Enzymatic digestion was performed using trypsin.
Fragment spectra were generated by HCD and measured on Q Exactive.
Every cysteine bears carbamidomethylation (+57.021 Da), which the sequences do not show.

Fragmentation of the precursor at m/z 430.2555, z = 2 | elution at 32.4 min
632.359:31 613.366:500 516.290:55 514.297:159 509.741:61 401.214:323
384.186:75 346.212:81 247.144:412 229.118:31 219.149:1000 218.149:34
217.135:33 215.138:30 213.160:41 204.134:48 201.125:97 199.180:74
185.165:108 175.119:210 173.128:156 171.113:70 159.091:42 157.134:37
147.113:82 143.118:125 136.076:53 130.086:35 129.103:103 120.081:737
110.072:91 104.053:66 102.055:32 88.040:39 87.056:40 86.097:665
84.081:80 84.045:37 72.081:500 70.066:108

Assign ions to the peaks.
175.119 is y1+ +R, 401.214 is y3+ +PE, 514.297 is y4+ +I, 613.366 is y5+ +V, 247.144 is b2+ +FV, 346.212 is b3+ +V, 384.186 is y3-NH3+, 219.149 is a2+, 185.165 is int VI-CO, 213.160 is int VI, 70.066 is imm. P, 72.081 is imm. V, 84.045 is imm. E-H2O, 86.097 is imm. L/I, 102.055 is imm. E, 120.081 is imm. F

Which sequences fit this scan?
- FVVIPER: fairly high, 95%

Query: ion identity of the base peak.
m/z 219.149, ion a2+, the first 2 residues (FV), charge 1+, minus CO.

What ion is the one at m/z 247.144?
The m/z 247.144 peak is b2+, meaning the first 2 residues (FV), charge 1+.